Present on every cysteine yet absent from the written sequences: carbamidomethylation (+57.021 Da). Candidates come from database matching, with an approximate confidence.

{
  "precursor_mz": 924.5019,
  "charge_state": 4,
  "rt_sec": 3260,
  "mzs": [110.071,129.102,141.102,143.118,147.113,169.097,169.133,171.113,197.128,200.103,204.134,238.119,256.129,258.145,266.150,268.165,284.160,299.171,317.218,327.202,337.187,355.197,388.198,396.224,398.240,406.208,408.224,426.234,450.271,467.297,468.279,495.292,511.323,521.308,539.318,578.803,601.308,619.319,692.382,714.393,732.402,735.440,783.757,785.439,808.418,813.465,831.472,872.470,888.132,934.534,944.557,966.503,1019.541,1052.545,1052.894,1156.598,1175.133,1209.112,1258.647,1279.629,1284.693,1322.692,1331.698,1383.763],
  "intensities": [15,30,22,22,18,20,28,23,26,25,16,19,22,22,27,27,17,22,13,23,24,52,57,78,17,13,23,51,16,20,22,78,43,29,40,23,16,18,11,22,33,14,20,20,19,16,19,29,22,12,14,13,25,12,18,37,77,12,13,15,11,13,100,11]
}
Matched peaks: [(147.11, "y1"), (317.22, "y3"), (785.44, "y7"), (872.47, "y8"), (1019.54, "y9"), (1156.60, "y10"), (578.80, "y10 2+"), (1284.69, "y11"), (1383.76, "y12"), (692.38, "y12 2+"), (732.40, "y19 3+"), (1175.13, "y21 2+"), (783.76, "y21 3+"), (1331.70, "y24 2+"), (888.13, "y24 3+"), (1052.89, "y29 3+"), (169.10, "b2"), (256.13, "b3"), (355.20, "b4"), (426.23, "b5"), (539.32, "b6"), (735.44, "b8"), (934.53, "b10"), (129.10, "y1-H2O"), (1322.69, "y24-H2O 2+"), (238.12, "b3-H2O"), (337.19, "b4-H2O"), (408.22, "b5-H2O"), (521.31, "b6-H2O"), (141.10, "a2"), (327.20, "a4"), (398.24, "a5"), (511.32, "a6"), (143.12, "int VA-CO"), (169.13, "int PV-CO"), (171.11, "int VA"), (197.13, "int PV"), (200.10, "int AQ"), (258.15, "int SVA"), (266.15, "int PSV-H2O"), (268.17, "int PVA"), (284.16, "int PSV"), (299.17, "int VAQ"), (396.22, "int PVAQ"), (468.28, "int PSVAL"), (495.29, "int PVAQV"), (110.07, "immonium H")]
Proposed peptides:
1. APSVALPVAQVPTDPGHFSVLLDVKHFSPEEIAVK, probability 99%
Molecular formula: C171H268N42O49
Calculated mass: 3693.9770 Da
Precursor error: +0.4 ppm
Matched intensity: 81%
Bond coverage: 18 of 34
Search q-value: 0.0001
Organism: Homo sapiens
Precursor neutral mass: 3693.978 Da
Order not fixed by the main ion series: A1-P2, P7-V8, A9-Q10, P12-D14, P15-G16, H17-D23, P29-I32, A33-V34

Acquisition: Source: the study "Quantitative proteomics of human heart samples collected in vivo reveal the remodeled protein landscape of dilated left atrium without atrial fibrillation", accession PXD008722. Species: Homo sapiens. Conditions of this sample: material: right atrium biopsy; clinical group: mitral valve regurgitation; fraction: 5. Protein digestion was performed with trypsin. The mass spectrometer used was Q Exactive, with HCD as the fragmentation method.